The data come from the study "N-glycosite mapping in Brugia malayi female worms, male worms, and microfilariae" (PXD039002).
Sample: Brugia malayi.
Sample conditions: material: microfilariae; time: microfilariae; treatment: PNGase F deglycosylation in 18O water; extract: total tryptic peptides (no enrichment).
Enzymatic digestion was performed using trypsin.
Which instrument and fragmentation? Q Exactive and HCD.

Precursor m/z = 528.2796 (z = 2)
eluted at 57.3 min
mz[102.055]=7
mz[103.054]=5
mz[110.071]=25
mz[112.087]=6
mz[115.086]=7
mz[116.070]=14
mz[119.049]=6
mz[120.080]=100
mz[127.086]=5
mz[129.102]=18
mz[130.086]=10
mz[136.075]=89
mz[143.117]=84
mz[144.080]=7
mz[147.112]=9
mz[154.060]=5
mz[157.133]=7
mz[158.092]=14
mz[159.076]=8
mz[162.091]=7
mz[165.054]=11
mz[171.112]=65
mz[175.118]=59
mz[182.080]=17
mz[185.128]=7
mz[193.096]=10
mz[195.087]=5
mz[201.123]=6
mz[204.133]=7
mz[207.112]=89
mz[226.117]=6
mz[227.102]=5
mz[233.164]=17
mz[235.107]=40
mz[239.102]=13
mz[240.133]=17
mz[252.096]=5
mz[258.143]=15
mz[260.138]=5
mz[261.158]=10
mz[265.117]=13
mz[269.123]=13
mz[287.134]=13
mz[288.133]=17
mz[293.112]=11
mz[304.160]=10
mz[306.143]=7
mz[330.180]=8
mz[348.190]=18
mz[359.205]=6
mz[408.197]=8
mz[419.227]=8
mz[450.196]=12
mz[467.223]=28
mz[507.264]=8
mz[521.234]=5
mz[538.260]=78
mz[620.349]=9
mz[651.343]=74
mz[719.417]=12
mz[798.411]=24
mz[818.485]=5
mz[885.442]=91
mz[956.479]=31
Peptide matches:
* VASFLAYER (confident, 99%)
Modified residues: none
Molecular formula: C49H74N12O14
Theoretical neutral mass: 1054.5447 Da
From protein: Innexin (Bma-inx-12, A0A4E9FVW7)
Location: 169-177
Organism: Brugia malayi
Observed mass: 1054.545 Da
Order not shown by the fragments: none
Interpreted peaks:
120.080 F immonium
885.442 y7
136.075 Y immonium
207.112 SF-CO internal
143.117 a2
538.260 y4
651.343 y5
171.112 b2
175.118 y1
235.107 SF internal
956.479 y8
467.223 y3
798.411 y6
348.190 SFL internal
288.133 ASF-H2O internal
233.164 FL-CO internal
240.133 b3-H2O
258.143 b3
158.092 y1-NH3
265.117 YE-CO internal
287.134 y2-NH3
450.196 y3-NH3
293.112 YE internal
304.160 y2
261.158 FL internal
330.180 SFL-H2O internal
419.227 ASFL internal
159.076 AS internal
102.055 E immonium
157.133 LA-CO internal
185.128 LA internal
306.143 ASF internal
112.087 R-NH3 immonium
521.234 y4-NH3